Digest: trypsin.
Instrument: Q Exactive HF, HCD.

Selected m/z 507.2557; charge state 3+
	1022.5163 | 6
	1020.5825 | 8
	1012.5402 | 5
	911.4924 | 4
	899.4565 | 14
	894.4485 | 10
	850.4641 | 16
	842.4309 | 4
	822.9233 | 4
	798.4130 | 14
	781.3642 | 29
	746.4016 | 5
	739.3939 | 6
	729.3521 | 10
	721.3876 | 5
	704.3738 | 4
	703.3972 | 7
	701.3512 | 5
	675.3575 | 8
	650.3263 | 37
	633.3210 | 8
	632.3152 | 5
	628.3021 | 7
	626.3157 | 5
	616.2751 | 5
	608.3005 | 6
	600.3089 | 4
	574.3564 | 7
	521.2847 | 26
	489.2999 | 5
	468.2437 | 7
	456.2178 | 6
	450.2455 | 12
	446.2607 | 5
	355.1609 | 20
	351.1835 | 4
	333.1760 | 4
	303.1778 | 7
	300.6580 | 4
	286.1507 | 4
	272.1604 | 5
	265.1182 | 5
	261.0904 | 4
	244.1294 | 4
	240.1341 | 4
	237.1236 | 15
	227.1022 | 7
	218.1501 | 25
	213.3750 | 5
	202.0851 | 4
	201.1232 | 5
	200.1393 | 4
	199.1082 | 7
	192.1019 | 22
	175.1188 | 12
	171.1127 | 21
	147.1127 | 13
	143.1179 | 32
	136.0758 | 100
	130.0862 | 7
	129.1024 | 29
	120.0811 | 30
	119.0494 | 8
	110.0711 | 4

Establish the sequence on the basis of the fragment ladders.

Precursor at m/z 507.2557 and 3+, hence neutral mass 1518.745 Da.

Starting from water plus a proton (19.018), the y series reads from the C-terminus:
y1 175.1188: +156.1010 = R
y2 303.1778: +128.0590 = Q
y3 450.2455: +147.0677 = F
y4 521.2847: +71.0392 = A
y5 650.3263: +129.0416 = E
y6 781.3642: +131.0379 = M
y7 894.4485: +113.0843 = L/I
y8 1022.5163: +128.0678 = Q
What is left from the last y ion to MH+: 497.24 = a gap that this step does not resolve

b ions: N-terminus first, starting mass one proton (1.007):
b2 171.1127: +170.1054 = tentatively A + V, or G + L/I, order unknown
b3 272.1604: +101.0477 = T
b ion 626.3157: +354.1553 = a gap that this step does not resolve
b ion 739.3939: +113.0782 = L/I

From b 272.1604, y 1022.5163 and the neutral mass: 226.08 = tentatively E + P, order unknown

These singly charged ions give only part of the sequence: <170.1054>T<226.08>QLMEAFQR. Mass does not tell L from I, so L stands for either.

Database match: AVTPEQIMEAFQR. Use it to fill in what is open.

Gap 170.1054 -> AV (170.106)
Gap 226.08 -> PE (226.095)
Whole peptide: calculated 1518.750 Da, measured 1518.745.

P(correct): 99%
Peak assignments:
175.1188 → y1
303.1778 → y2
450.2455 → y3
521.2847 → y4
650.3263 → y5
781.3642 → y6
894.4485 → y7
1022.5163 → y8
171.1127 → b2
272.1604 → b3
626.3157 → b6
739.3939 → b7
286.1507 → y2-17
632.3152 → y5-18
608.3005 → b6-18
721.3876 → b7-18
143.1179 → a2
355.1609 → internal-PEQ
468.2437 → internal-PEQI
120.0811 → immonium F
Likely co-fragmented peptide: YTADRDGILGIFEKLDAK [z=4] - y1 147.1127, y2 218.1501, b2 265.1182, y3 333.1760, y4 446.2607, y5 574.3564, y6 703.3972, y7 850.4641